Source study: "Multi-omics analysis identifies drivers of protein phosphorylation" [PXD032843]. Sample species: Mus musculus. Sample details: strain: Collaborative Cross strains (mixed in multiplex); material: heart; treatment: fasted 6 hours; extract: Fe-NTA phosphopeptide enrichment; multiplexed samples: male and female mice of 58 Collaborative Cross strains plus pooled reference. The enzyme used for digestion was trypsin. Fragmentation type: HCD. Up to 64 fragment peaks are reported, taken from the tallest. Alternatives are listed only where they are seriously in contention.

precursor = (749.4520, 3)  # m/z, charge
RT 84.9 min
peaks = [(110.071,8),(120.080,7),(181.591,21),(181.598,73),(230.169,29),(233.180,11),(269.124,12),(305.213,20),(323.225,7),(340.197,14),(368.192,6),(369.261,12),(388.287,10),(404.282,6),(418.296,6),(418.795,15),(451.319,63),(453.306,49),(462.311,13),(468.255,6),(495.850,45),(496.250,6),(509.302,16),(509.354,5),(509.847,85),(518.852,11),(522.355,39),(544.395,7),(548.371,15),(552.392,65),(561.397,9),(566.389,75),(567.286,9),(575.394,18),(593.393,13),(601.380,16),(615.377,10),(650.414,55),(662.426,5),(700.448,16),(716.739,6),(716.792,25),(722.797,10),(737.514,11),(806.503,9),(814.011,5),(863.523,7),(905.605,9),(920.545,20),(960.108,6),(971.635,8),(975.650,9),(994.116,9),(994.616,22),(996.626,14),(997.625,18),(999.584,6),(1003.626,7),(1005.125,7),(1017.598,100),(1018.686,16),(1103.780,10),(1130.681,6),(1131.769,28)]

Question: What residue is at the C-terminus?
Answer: Lysine, i.e. K.

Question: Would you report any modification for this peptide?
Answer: Yes. Present: a TMTpro tag on the N-terminus, a TMTpro tag on K1, phosphorylation on S3 and a TMTpro tag on K14.

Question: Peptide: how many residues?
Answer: A total of 14 residues.

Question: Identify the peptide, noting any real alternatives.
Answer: [TMTpro]-K[TMTpro]VS[Phospho]LLPGGGVGAAK[TMTpro]
Certainty: 0.99

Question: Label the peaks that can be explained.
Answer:
269.124	internal-PGGG
305.213	tag ion
368.192	internal-PGGGV
369.261	b1++
418.795	b2++
451.319	y1
453.306	b3-H3PO4++
509.302	y9++
509.847	b4-H3PO4++
522.355	y2
566.389	b5-H3PO4++
593.393	y3
615.377	b5++
650.414	y4
700.448	b9-H3PO4++
716.792	parent-H3PO4+++
737.514	b1
806.503	y6
814.011	b12-H3PO4++
863.523	y7
905.605	b3-H3PO4
920.545	y8
1017.598	y9
1018.686	b4-H3PO4
1130.681	y10
1131.769	b5-H3PO4

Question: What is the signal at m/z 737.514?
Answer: m/z 737.514 = b1; the first residue (K), charge 1+.

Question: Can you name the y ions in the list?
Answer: y1, y2, y3, y4, y6, y7, y8, y9 and y10.

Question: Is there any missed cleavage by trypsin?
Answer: Cleavage was missed after K1, for a total of 1.

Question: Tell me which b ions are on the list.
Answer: b1, b2 and b5.